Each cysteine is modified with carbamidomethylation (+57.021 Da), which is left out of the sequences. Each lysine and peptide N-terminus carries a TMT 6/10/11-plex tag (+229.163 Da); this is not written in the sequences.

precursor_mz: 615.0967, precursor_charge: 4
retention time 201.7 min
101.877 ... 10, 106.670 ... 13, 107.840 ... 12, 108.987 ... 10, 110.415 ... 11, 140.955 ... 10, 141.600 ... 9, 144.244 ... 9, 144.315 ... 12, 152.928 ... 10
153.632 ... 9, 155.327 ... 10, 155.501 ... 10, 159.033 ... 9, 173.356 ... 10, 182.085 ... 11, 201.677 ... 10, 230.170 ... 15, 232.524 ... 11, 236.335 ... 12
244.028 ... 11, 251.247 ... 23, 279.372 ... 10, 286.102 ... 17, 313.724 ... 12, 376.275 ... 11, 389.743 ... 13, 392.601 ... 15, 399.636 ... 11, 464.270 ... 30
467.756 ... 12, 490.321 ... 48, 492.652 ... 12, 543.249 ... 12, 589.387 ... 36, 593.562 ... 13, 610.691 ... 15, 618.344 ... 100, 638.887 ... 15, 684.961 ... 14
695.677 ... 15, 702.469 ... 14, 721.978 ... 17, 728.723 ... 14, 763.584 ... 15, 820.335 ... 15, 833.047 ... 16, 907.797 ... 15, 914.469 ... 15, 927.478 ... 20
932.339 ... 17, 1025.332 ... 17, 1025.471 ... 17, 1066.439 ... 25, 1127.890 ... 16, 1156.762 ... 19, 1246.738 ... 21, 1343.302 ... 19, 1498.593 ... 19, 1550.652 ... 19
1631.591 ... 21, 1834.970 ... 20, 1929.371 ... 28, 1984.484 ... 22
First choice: SFPGPPDVSESEIALLVNK
P(correct): 0.90
Lower-ranked matches: nothing close
Theoretical neutral mass: 2456.3568 Da; Matched intensity: 25%; Cleavages seen: 7 of 18; Measured neutral mass: 2456.358 Da
Annotation:
618.344	b4
490.321	y2
589.387	y3
464.270	b2
927.478	b7
230.170	tag ion
702.469	y4
376.275	y1

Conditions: Material from Mytilus galloprovincialis was analysed. Sample conditions: run type: fraction series; material: gills; mixed conditions: control, solvent control (acetone) and TDCPP 10 µg/L at 7 and 28 days; extract: high pH reversed-phase peptide fraction; fraction: fraction 5. Digested with trypsin. Acquisition instrument: LTQ Orbitrap Elite.